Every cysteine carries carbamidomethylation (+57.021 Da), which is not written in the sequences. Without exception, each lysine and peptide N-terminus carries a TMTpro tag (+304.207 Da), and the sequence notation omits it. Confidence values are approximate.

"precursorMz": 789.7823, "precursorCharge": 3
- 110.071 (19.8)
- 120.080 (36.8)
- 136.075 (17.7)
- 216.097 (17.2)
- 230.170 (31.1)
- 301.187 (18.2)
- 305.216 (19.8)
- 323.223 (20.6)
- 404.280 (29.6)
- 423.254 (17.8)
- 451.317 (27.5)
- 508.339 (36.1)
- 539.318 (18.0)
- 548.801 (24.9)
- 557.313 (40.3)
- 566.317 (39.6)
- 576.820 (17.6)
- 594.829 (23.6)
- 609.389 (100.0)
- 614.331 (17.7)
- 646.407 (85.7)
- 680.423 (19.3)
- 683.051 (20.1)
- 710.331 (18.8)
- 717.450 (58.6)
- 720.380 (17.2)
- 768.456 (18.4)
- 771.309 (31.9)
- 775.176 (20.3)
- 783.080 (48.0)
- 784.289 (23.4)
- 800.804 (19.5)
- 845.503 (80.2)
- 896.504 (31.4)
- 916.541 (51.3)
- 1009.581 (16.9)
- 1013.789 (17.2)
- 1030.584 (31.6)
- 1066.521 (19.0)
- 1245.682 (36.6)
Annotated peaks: NT internal = 216.097; intact tag = 305.216; b1 = 404.280; y1 = 451.317; y2 = 508.339; y3 = 609.389; b3 = 646.407; y4 = 680.423; b4 = 717.450; b5 = 845.503; y6 = 896.504; b6 = 916.541; y7 = 1009.581; b7 = 1030.584; b10 = 1245.682
Top hit: VLEAQANTGGIIDTATGK
Posterior probability: 99%
Alternative assignments: none close
Chemical formula: C90[13C]14H177N23[15N]4O34
Mass error: -2.2 ppm
Explained intensity: 52%
Backbone bonds with an ion: 13 of 17
Protein: Microtubule-actin cross-linking factor 1, isoforms 1/2/3/4/5 (MACF1, Q9UPN3)
Location: 2688-2705
Species: Homo sapiens
Observed mass: 2366.325 Da
Residues whose order the peaks leave open: L2-E3, T8-G10, D13-T14

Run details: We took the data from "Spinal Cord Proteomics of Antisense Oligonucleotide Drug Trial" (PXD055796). The biological source of the sample is Homo sapiens. Sample details: run type: fraction series; material: spinal cord tissue; extract: high-pH reversed-phase peptide fraction; fraction: 86. Enzyme: trypsin. Acquisition: HCD on Orbitrap Astral.